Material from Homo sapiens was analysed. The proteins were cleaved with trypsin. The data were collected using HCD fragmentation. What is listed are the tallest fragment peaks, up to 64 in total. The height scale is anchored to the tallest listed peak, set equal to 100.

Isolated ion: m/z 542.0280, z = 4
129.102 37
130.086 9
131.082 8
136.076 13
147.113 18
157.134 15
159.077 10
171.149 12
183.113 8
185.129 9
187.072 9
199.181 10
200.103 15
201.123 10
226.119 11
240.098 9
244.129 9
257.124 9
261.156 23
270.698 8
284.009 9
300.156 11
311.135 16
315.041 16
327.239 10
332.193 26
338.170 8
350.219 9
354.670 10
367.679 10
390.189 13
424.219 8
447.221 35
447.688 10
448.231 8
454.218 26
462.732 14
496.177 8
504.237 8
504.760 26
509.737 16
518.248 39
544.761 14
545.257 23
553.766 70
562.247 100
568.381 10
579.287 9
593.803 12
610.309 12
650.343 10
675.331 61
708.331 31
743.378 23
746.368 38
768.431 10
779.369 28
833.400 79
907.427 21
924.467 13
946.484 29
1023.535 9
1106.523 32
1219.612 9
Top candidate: LVHNN(deam)EAQQAIISALDDANK
Assignment confidence: uncertain, 50%
Close rivals: LVHN(deam)NEAQQAIISALDDANK - uncertain, 45%
Too few site-determining ions to place the modification firmly.
Organism: Homo sapiens | Observed mass: 2164.083 Da
Peaks accounted for for the leading candidate:
ion	m/z
y1-H2O	129.102
y1-NH3	130.086
y2++	131.082
y1	147.113
int(AI-CO)	157.134
int(SA)	159.077
int(IS-H2O)	183.113
int(AI)	185.129
int(DA)	187.072
int(AQ)	200.103
int(IS)	201.123
y2-NH3	244.129
int(QQ)	257.124
y2	261.156
int(ALD)	300.156
y3	332.193
y6++	338.170
b3	350.219
b6++	354.670
b7++	390.189
y4	447.221
b8++	454.218
int(HNN(deam)E)	496.177
b9-NH3++	509.737
b9++	518.248
b10-H2O++	544.761
b10-NH3++	545.257
b10++	553.766
y5	562.247
b5	579.287
b11++	610.309
y6	675.331
b6	708.331
y7	746.368
b7	779.369
y8	833.400
b8	907.427
y9	946.484
b10	1106.523
b11	1219.612